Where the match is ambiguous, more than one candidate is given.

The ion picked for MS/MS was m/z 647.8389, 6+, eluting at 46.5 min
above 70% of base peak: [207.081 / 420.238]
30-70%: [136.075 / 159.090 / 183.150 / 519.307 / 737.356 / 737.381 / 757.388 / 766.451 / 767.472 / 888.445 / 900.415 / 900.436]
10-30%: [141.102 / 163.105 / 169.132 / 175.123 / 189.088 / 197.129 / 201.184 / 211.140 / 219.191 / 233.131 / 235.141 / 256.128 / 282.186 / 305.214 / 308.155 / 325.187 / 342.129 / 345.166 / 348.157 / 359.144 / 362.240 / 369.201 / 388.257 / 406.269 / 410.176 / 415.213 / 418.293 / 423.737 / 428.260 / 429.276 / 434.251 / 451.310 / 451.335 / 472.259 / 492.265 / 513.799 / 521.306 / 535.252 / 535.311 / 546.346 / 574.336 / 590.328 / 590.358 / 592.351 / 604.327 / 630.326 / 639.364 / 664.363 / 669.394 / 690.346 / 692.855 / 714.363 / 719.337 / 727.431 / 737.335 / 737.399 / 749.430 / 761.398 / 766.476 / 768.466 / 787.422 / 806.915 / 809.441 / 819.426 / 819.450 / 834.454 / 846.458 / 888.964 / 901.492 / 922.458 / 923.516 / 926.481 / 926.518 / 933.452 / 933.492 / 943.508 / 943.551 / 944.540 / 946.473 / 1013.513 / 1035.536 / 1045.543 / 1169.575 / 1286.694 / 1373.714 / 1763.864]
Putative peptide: (itraq8)-TESDYLSSVVQPLAPVQGGEFSTLEPPSFSRPR
Estimated confidence: 90%
Formula: C166[13C]7H269N44[15N]O56
Share of listed intensity explained: 21%
Backbone bonds with an ion: 10 of 32
Order taken from the database: T1-E2, S3-D4, S7-V16, G18-F21, T23-E25, P27-R33
Ion assignments: 136.075: immonium Y | 900.415: b5 | 737.356: b4 | 472.259: y8^2 | 305.214: intact tag | 926.481: y8-NH3 | 1763.864: y16 | 535.311: b2 | 1373.714: y12 | 719.337: b4-H2O | 943.508: y8 | 604.327: b3-H2O | 1169.575: b8-H2O | 1286.694: y11 | 1035.536: y19-H2O^2 | 423.737: y7^2 | 415.213: y7-NH3^2 | 1013.513: b6 | 946.473: y17^2 | 846.458: y7

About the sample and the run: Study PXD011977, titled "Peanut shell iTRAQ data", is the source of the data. The biological source of the sample is Arachis hypogaea. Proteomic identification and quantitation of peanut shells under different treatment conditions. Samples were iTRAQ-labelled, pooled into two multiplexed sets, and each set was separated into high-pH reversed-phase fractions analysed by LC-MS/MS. Recorded for this sample: run type: fraction series; material: shell; extract: high-pH reversed-phase peptide fraction; itraq channels: mixed treatment conditions. Proteolysis was carried out with trypsin. Measured on TripleTOF 5600.